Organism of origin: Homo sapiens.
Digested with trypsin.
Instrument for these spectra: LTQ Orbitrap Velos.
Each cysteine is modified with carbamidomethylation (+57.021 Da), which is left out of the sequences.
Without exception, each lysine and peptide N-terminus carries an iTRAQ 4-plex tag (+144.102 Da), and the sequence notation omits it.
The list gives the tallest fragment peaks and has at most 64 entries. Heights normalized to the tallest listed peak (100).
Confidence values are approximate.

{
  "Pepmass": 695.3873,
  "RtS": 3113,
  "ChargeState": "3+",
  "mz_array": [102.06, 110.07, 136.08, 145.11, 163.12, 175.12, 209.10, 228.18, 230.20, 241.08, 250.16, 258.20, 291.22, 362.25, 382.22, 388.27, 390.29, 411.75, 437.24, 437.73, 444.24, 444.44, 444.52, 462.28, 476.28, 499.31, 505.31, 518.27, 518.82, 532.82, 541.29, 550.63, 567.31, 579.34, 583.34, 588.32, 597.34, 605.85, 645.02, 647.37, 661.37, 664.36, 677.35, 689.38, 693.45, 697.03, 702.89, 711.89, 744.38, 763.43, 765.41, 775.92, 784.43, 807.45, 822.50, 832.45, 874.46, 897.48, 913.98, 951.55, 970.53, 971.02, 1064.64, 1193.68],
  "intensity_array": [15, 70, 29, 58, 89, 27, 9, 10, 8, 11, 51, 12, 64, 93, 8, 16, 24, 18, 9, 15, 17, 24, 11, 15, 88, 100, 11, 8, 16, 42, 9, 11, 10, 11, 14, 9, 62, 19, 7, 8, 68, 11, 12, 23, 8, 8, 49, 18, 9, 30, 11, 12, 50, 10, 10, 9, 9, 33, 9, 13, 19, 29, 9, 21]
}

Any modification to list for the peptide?
The answer is no.

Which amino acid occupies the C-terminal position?
Lysine (K).

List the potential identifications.
#1 LYKEELEQTYHAK (confidence 99%)

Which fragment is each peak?
E immonium 102.06
H immonium 110.07
Y immonium 136.08
tag ion 145.11
int HA 209.10
a1 230.20
y3^2+ 250.16
b1 258.20
y1 291.22
y2 362.25
y5^2+ 382.22
b4^2+ 411.75
y6-18^2+ 437.24
y6-17^2+ 437.73
b5^2+ 476.28
y3 499.31
b6^2+ 532.82
y8^2+ 567.31
b7^2+ 597.34
b8^2+ 661.37
precursor-18^3+ 689.38
b3 693.45
b9-18^2+ 702.89
b9^2+ 711.89
y5 763.43
b4 822.50
y11^2+ 832.45
y6-17 874.46
b12^2+ 897.48
y12^2+ 913.98
b5 951.55
b7 1193.68

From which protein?
Lamin-B1 (LMNB1, P20700), residues 259 to 271.

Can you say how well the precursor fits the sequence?
Against the calculated m/z of 695.3845, the error is +4.1 ppm.